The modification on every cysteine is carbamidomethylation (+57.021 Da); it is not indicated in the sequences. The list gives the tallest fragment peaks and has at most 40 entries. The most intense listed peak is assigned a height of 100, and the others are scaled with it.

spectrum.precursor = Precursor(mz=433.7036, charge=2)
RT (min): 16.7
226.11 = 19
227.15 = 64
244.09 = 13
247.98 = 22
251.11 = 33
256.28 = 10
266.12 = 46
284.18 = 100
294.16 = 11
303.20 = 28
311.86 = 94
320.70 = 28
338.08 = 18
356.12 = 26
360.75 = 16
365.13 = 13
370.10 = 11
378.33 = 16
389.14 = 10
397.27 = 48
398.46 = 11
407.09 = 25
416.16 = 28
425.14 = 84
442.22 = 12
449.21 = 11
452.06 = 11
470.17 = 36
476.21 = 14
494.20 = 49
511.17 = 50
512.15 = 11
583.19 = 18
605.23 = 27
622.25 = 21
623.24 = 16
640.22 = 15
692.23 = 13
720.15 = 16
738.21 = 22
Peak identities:
  284.18 y2
  397.27 y3
  511.17 y4
  256.28 y4++
  640.22 y5
  320.70 y5++
  378.33 y6++
  227.15 b2
  356.12 b3
  470.17 b4
  583.19 b5
  266.12 y2-H2O
  338.08 b3-H2O
  452.06 b4-H2O
  425.14 precursor-H2O++
  398.46 y3 iso1
  512.15 y4 iso1
Best match: (pyro)-QDENLHK [99%]
Elemental formula: C36H55N11O14
Intensity explained: 53%
Bonds covered: 5 of 6
Protein match: Biotin carboxyl carrier protein of acetyl-CoA carboxylase (accB, P49786)
Location: 77-83
Order taken from the database: H6-K7

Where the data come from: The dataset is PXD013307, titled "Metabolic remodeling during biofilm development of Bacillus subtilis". Taxonomy: Bacillus subtilis subsp. subtilis NCIB 3610 = ATCC 6051 = DSM 10. Conditions of this sample: strain: NCIB 3610; material: pellicle biofilm cells; time: 28 h. Proteolysis was carried out with trypsin. Tandem mass spectra were obtained by HCD. Fragment masses are of low resolution, good to about 0.5 m/z.